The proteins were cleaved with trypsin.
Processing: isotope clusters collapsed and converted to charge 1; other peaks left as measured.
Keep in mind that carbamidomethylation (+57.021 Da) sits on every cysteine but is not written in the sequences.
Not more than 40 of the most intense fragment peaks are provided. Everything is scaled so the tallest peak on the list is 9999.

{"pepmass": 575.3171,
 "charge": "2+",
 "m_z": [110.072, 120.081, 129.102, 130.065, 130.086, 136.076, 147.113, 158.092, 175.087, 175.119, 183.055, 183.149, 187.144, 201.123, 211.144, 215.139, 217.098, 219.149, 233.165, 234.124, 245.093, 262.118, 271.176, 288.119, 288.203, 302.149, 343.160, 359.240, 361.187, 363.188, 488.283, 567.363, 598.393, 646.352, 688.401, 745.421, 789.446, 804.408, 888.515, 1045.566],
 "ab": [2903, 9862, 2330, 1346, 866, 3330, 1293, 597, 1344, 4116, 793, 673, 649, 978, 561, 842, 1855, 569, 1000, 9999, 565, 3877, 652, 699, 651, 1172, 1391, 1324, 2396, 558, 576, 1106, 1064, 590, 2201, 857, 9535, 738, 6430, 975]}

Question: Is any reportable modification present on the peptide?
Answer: None.

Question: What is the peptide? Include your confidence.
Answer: NFVTISEALR
Probability: 99%

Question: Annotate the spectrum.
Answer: 120.081 -> immonium F, 158.092 -> y1-NH3, 175.119 -> y1, 187.144 -> internal TI-CO, 201.123 -> internal VT, 215.139 -> internal TI, 234.124 -> a2, 245.093 -> b2-NH3, 262.118 -> b2, 271.176 -> y2-NH3, 288.119 -> internal SEA, 288.203 -> y2, 359.240 -> y3, 361.187 -> b3, 488.283 -> y4, 688.401 -> y6, 789.446 -> y7, 888.515 -> y8

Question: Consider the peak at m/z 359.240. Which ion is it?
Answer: Assignment for m/z 359.240: y3, i.e. the last 3 residues (ALR), charge 1+.

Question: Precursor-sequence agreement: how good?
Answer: Taking 575.3168 as the calculated m/z, the error equals +0.6 ppm.

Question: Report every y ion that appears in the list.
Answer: y1, y2, y3, y4, y6, y7 and y8.